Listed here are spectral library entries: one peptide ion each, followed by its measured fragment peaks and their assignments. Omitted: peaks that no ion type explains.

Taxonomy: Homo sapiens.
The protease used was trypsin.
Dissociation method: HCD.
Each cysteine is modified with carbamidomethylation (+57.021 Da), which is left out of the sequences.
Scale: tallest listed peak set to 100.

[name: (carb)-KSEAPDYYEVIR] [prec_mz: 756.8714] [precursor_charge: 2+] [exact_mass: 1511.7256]
1054.52 | 100% y8
136.08 | 26% imm Y
242.11 | 25% b2-NH3
371.16 | 25% b3-NH3
527.76 | 23% y8++
1125.56 | 23% y9
842.44 | 18% y6
144.11 | 17% a1
175.12 | 16% y1
201.12 | 15% internal-EV-CO
442.20 | 14% b4-NH3
1254.60 | 13% y10
259.14 | 10% b2
213.09 | 9% internal-PD
388.18 | 9% b3
288.12 | 8% internal-SEA
229.12 | 8% internal-EV
201.09 | 8% internal-EA
516.31 | 7% y4
679.37 | 7% y5
957.47 | 7% y7
288.20 | 7% y2
376.15 | 4% internal-PDY
199.07 | 4% internal-SE-H2O
241.13 | 3% b2-H2O
217.08 | 3% internal-SE
387.27 | 3% y3
Probability correct: 99%

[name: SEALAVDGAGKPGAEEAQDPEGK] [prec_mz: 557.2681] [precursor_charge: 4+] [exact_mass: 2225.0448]
430.23 | 100% y4
288.12 | 64% b3
129.10 | 62% y1-H2O
217.08 | 57% b2
204.13 | 42% y2
189.09 | 39% a2
186.12 | 37% y2-H2O
472.24 | 31% b5
1227.55 | 31% y12
102.06 | 30% imm E
185.13 | 29% internal-AL
656.29 | 28% y6-NH3
545.25 | 27% y5
770.86 | 24% y16++
744.35 | 24% y7
614.28 | 24% y12++
256.16 | 23% internal-ALA
673.32 | 22% y6
828.38 | 21% y17++
454.23 | 21% b5-H2O
157.13 | 20% internal-AL-CO
706.84 | 16% y14++
401.20 | 15% b4
355.16 | 14% internal-PGAE
227.10 | 13% internal-PE
669.32 | 13% y13-H2O++
101.07 | 12% imm Q
244.09 | 11% internal-QD
270.11 | 11% b3-H2O
155.08 | 11% internal-PG
173.09 | 11% internal-EA-CO
173.05 | 10% internal-DG
147.11 | 10% y1
201.09 | 10% internal-EA
129.07 | 10% internal-GA
215.10 | 9% internal-VD
873.39 | 9% y8
373.21 | 9% a4
571.31 | 8% b6
Probability correct: 99%